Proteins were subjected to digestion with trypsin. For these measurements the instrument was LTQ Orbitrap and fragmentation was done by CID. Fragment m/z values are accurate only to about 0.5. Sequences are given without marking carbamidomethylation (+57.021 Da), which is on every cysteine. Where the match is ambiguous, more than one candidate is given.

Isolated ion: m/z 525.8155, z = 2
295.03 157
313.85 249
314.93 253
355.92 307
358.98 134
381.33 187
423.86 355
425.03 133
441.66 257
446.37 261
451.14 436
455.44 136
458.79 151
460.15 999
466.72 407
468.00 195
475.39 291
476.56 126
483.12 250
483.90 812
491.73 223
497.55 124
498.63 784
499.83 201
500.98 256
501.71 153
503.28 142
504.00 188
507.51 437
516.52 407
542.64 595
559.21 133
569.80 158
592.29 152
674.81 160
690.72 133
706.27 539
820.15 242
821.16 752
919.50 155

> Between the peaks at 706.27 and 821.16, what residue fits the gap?
Here the gap is 114.89, a match for aspartate (D) with its residue mass of 115.03.

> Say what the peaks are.
y3 358.98, y5 559.21, y6 706.27, y7 821.16, y8(2+) 475.39, b7 820.15, b8 919.50, b8(2+) 460.15, precursor-H2O(2+) 516.52

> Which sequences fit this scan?
1. TKDFLSKVL 99%

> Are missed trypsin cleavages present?
2 missed, following K2 and K7.

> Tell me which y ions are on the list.
y3, y5, y6, y7 and y8.